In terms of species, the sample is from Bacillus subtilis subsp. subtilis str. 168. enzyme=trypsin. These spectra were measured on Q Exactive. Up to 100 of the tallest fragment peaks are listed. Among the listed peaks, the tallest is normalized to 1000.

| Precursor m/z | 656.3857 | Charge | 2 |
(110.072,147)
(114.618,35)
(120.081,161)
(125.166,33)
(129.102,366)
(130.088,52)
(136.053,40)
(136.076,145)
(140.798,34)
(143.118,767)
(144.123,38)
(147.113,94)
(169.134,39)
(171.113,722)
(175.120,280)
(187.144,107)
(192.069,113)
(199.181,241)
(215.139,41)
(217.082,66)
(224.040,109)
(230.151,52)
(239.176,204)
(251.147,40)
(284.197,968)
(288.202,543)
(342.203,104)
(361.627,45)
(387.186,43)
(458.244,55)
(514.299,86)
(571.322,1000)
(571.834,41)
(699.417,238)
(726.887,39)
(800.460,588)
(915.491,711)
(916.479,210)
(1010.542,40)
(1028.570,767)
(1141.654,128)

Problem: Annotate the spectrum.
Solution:
- 175.120: y1
- 288.202: y2
- 514.299: y4
- 571.322: y5
- 699.417: y6
- 800.460: y7
- 915.491: y8
- 458.244: y8 2+
- 1028.570: y9
- 1141.654: y10
- 171.113: b2
- 284.197: b3
- 143.118: a2
- 217.082: internal-DT
- 230.151: internal-TK
- 342.203: internal-LLD
- 144.123: a2 13C

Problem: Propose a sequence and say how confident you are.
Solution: GILLDTKGPEIR (prob. 0.99)

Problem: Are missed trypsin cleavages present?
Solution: Missed cleavage count: 1; located after K7.

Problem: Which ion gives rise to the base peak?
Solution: Peak at m/z 571.322, assigned y5: the last 5 residues (GPEIR), charge 1+.

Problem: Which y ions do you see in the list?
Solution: y1, y2, y4, y5, y6, y7, y8, y9 and y10.

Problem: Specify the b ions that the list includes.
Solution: b2 and b3.